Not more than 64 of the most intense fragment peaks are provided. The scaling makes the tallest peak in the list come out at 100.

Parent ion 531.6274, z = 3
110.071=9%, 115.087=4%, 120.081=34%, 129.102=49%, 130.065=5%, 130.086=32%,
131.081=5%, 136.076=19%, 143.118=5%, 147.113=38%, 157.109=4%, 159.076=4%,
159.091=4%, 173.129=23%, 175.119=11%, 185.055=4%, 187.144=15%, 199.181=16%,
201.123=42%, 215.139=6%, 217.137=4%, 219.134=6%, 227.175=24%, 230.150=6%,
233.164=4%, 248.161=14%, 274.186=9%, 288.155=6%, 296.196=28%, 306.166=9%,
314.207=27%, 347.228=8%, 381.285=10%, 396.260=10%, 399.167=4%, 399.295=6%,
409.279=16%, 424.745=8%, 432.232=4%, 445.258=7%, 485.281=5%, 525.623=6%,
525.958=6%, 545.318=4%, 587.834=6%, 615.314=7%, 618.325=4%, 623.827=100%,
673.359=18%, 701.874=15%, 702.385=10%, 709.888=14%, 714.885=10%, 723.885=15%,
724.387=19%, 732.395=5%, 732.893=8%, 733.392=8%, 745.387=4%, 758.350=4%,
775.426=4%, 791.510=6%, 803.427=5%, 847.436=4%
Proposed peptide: RQFLFRPWDVTK - firm
Modifications: none | Calculated monoisotopic mass: 1591.8623 Da | Error: -1.2 ppm | Share of listed intensity explained: 57% | Bonds covered: 6 of 11 | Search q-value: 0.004 | Protein: Ubiquitin-like modifier-activating enzyme 1 (UBA1, P22314) | Protein positions: 515-526 | Measured neutral mass: 1591.860 Da | Termini: one end was not made by the enzyme
Peak annotations: Imm-F at 120.081; y1-H2O at 129.102; y1-NH3 at 130.086; y1 at 147.113; Imm-W at 159.091; int. VT-CO at 173.129; int. VT at 201.123; y2-H2O at 230.150; y2 at 248.161; y3 at 347.228; int. PWD at 399.167; b6++ at 424.745; b3 at 432.232; precursor-H2O+++ at 525.623; precursor-H2O+++ iso1 at 525.958; b4 at 545.318; b9-NH3++ at 615.314; b9++ at 623.827; b10++ at 673.359; y11-H2O++ at 709.888; b11-H2O++ at 714.885; b11++ at 723.885; b11++ iso1 at 724.387; y6 at 745.387

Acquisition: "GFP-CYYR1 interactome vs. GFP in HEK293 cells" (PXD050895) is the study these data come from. Organism(s): Homo sapiens. Sample conditions: strain: HEK293; material: cell lysate; extract: GFP-Trap affinity pull-down. The protease used was trypsin. Run on Q Exactive HF-X, fragmented with HCD.